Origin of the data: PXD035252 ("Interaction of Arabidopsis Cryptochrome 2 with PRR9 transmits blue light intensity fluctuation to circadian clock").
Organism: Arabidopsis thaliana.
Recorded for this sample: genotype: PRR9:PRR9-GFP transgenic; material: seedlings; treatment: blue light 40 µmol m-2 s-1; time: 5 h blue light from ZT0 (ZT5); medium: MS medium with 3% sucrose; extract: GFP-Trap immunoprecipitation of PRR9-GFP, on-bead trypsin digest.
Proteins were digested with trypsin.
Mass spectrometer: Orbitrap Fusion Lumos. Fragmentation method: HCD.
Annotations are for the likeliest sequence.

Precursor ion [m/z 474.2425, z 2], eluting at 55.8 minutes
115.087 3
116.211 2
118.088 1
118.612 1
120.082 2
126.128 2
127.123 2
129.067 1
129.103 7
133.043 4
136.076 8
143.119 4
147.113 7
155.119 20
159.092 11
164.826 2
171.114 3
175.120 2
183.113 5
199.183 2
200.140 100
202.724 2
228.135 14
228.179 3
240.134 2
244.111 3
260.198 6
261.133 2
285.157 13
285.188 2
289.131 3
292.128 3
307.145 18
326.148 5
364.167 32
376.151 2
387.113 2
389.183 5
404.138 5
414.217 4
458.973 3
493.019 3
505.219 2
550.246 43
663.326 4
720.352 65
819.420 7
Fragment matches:
* 147.113 = y1
* 307.145 = y2
* 364.167 = y3
* 550.246 = y4
* 663.326 = y5
* 720.352 = y6
* 819.420 = y7
* 129.067 = b1
* 228.135 = b2
* 285.157 = b3
* 129.103 = y1-H2O
* 200.140 = a2
* 143.119 = int(GI-CO)
* 171.114 = int(GI)
* 244.111 = int(WG)
* 404.138 = int(WGC[+57.0215])
* 414.217 = int(GIWG)
* 133.043 = immonium C(cam)
* 159.092 = immonium W
Best candidate: [+57.0215]-AVGIWGC[+57.0215]K
Confidence in the match: 85%
Mods: carbamidomethylation on the N-terminus and carbamidomethylation on C7
Elemental formula: C42H66N12O11S
Monoisotopic mass: 946.4695 Da
Error: +1.0 ppm
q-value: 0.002
Organism: Arabidopsis thaliana
Observed mass: 946.470 Da
Order not fixed by the main ion series: none